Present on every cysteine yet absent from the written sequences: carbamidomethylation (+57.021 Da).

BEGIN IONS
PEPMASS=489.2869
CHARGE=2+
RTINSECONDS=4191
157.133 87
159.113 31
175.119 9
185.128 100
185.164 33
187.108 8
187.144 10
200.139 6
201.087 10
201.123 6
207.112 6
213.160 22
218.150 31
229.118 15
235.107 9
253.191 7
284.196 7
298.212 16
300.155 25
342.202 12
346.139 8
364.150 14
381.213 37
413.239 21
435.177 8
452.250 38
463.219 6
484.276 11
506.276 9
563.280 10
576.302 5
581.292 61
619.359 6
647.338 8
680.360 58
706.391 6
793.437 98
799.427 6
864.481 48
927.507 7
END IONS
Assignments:
- y2 +AK, 218.150
- y3 +Y, 381.213
- y4 +A, 452.250
- y5 +E, 581.292
- y6 +V, 680.360
- y7 +L, 793.437
- y8 +A, 864.481
- b2 +IA, 185.128
- b3 +L, 298.212
- y2-H2O, 200.139
- y2-NH3, 201.123
- y5-H2O, 563.280
- a2, 157.133
- internal LV-CO, 185.164
- internal EA, 201.087
- internal AY-CO, 207.112
- internal LV, 213.160
- internal VE, 229.118
- internal AY, 235.107
- internal ALV, 284.196
- internal VEA, 300.155
- internal LVE, 342.202
- internal EAY-H2O, 346.139
- internal EAY, 364.150
- internal ALVE, 413.239
- internal VEAY, 463.219
Suggested sequence: IALVEAYAK, probability 99%
Calculated monoisotopic mass: 976.5593 Da | Share of listed intensity explained: 86% | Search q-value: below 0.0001 | Source protein: Aconitate hydratase (acnA, Q5LR20) | Order taken from the database: A8-K9

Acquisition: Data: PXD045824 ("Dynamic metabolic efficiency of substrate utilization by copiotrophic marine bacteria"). Species listed for the study: Alteromonas macleodii and Ruegeria pomeroyi DSS-3. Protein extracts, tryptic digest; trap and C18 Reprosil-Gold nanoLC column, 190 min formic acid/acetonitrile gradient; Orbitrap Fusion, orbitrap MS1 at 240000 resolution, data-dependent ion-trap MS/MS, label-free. Recorded for this sample: strain: DSS-3; material: cells; medium: glucose + acetate. Digest: trypsin. The spectra were recorded on Orbitrap Fusion.